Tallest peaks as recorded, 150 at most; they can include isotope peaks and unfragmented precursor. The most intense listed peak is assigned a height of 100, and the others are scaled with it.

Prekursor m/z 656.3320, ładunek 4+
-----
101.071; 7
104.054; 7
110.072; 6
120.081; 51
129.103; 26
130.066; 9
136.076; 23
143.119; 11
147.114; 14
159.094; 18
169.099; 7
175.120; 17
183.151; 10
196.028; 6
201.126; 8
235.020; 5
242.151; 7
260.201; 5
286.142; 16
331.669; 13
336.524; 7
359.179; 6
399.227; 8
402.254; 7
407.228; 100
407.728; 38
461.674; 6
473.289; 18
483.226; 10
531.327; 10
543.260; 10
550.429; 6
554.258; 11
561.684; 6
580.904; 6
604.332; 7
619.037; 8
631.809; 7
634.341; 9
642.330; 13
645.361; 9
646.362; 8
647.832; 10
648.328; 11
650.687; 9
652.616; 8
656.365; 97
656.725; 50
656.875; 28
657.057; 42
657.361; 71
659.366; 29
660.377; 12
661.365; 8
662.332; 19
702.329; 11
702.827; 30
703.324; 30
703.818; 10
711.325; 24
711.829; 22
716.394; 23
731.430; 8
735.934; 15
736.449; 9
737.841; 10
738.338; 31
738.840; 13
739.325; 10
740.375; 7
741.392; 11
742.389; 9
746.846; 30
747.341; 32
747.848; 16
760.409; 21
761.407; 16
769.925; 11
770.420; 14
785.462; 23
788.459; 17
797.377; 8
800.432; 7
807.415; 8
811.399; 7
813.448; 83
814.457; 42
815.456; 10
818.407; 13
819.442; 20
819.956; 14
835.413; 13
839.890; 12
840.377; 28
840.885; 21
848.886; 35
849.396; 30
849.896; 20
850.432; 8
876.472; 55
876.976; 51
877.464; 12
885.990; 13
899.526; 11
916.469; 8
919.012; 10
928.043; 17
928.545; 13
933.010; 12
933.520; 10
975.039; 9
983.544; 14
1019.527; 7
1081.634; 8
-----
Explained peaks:
- 147.114: y1 +K
- 260.201: y2 +I
- 645.361: y6
- 716.394: y7 +A
- 813.448: y8 +P
- 407.228: y8^2
- 983.544: y10 +GL
- 642.330: y18^3
- 1019.527: y19^2 +L
- 835.413: b7
- 711.325: b12^2
- 746.846: b13^2 +A
- 848.886: b15^2 +FG
- 129.103: y1-H2O
- 818.407: b7-NH3
- 702.329: b12-H2O^2
- 702.827: b12-NH3^2
- 737.841: b13-H2O^2
- 738.338: b13-NH3^2
- 839.890: b15-H2O^2
- 840.377: b15-NH3^2
- 101.071: a1
- 169.099: int PA
- 554.258: int PAENAA
- 104.054: imm(M)
- 110.072: imm(H)
- 120.081: imm(F)
- 136.076: imm(Y)
- 159.094: imm(W)
- 407.728: y8^2 M+1
- 703.324: b12-NH3^2 M+1
- 711.829: b12^2 M+1
- 738.840: b13-NH3^2 M+1
- 747.341: b13^2 M+1
- 747.848: b13^2 M+2
- 814.457: y8 M+1
- 815.456: y8 M+2
- 840.885: b15-NH3^2 M+1
Ranked matches:
- QGYHVLHPMGWDAFGLPAENAAIK (near certain)
Formula: C121H176N32O32S
Theoretical neutral mass: 2621.2849 Da
Precursor error: +5.3 ppm
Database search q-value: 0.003
Neutral mass: 2621.299 Da
Peptide ends: one end was not made by the enzyme

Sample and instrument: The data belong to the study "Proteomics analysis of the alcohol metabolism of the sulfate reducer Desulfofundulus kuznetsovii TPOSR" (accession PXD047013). Sample source (organism): Desulfofundulus sp. TPOSR. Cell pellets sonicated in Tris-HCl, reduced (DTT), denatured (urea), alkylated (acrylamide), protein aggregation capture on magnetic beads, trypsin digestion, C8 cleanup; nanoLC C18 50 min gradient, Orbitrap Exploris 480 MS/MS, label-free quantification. Peptides were generated by digestion with trypsin. The peptide ions were fragmented by HCD; the mass spectrometer was Orbitrap Exploris 480.